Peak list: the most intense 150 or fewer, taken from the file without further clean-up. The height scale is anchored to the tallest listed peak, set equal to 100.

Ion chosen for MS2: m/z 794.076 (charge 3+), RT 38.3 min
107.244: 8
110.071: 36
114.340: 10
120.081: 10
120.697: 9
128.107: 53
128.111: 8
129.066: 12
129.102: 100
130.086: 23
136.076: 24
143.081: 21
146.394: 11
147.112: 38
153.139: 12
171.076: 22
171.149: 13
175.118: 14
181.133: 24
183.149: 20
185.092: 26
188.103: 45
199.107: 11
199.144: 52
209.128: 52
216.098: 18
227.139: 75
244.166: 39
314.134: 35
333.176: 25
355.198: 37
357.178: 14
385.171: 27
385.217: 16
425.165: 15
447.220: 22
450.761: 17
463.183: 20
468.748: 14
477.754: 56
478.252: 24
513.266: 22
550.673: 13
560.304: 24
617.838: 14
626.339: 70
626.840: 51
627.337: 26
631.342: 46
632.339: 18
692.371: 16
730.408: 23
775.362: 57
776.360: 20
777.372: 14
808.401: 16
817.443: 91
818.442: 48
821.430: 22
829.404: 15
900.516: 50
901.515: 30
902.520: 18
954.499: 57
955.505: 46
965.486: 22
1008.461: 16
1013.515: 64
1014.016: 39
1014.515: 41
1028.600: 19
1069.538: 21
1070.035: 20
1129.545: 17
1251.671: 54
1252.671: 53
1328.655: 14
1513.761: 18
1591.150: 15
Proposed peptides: {"[Acetyl]-IAQPTDAKFDPSIHSVALNGEK": "fair, 80%"}
Precursor neutral mass: 2379.206 Da
Labelled peaks: 110.071 is imm H, 120.081 is imm F, 128.107 is a1+, 129.102 is y1-H2O+, 130.086 is y1-NH3+, 147.112 is y1+, 185.092 is int PS, 199.107 is int PT, 199.144 is a2+, 209.128 is b2-H2O+, 227.139 is b2+, 314.134 is int PTD, 333.176 is y3+, 355.198 is b3+, 385.171 is int PTDA, 447.220 is y4+, 468.748 is y9-H2O++, 477.754 is y9++, 478.252 is y9++ 13C, 513.266 is int PTDAK, 560.304 is y5+, 626.339 is y12++, 626.840 is y12++ 13C, 627.337 is y12++ 13C2, 631.342 is y6+, 730.408 is y7+, 817.443 is y8+, 818.442 is y8+ 13C, 821.430 is y15++, 954.499 is y9+, 955.505 is y9+ 13C, 1013.515 is y19++, 1014.016 is y19++ 13C, 1014.515 is y19++ 13C2, 1129.545 is b10+, 1251.671 is y12+, 1252.671 is y12+ 13C, 1513.761 is y14+

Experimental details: Derived from Prevotella intermedia ATCC 25611 = DSM 20706. Recorded for this sample: strain: ATCC 25611; medium: brain-heart infusion and tryptic soy broth with hemin, vitamin K and cysteine; time: 24 h growth. The protease here was trypsin. Mass spectrometer: Orbitrap Fusion Lumos.